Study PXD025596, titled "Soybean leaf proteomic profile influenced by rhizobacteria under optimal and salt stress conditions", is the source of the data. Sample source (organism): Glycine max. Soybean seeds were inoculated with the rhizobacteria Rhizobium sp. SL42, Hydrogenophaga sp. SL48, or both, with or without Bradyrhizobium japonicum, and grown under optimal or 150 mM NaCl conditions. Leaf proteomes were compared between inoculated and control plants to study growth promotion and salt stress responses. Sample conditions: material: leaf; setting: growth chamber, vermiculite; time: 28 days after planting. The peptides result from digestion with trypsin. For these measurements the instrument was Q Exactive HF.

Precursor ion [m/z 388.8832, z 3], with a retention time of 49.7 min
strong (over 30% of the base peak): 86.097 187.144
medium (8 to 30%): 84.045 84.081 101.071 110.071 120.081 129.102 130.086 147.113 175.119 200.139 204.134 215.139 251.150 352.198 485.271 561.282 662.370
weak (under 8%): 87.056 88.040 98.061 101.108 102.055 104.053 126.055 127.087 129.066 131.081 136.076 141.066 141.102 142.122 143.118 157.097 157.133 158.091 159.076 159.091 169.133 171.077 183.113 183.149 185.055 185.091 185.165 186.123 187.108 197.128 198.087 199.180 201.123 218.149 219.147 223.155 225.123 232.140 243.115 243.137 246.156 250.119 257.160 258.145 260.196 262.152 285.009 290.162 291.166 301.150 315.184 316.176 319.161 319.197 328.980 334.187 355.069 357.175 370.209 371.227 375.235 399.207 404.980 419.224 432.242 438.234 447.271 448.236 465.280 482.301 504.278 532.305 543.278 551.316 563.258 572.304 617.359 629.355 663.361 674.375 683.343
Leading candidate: HLTIQSPPSGK, probability 99%
Molecular formula: C51H85N15O16; Calculated monoisotopic mass: 1163.6299 Da; Error: -1.8 ppm; Intensity explained: 53%; Bonds covered: 8 of 10; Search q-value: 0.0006; Taxon: Glycine max
Peak annotations: 86.10: Imm-L/I; 84.05: Imm-Q-NH3; 129.10: y1-H2O; 84.08: Imm-K-NH3; 110.07: Imm-H; 101.07: Imm-Q; 204.13: y2; 251.15: b2; 147.11: y1; 485.27: y5; 352.20: b3; 130.09: y1-NH3; 243.14: y5++; 223.16: a2; 291.17: y3; 465.28: b4; 186.12: y2-H2O; 447.27: b4-H2O; 187.11: y2-NH3; 572.30: y6; 334.19: b3-H2O; 370.21: y4-H2O; 101.11: Imm-K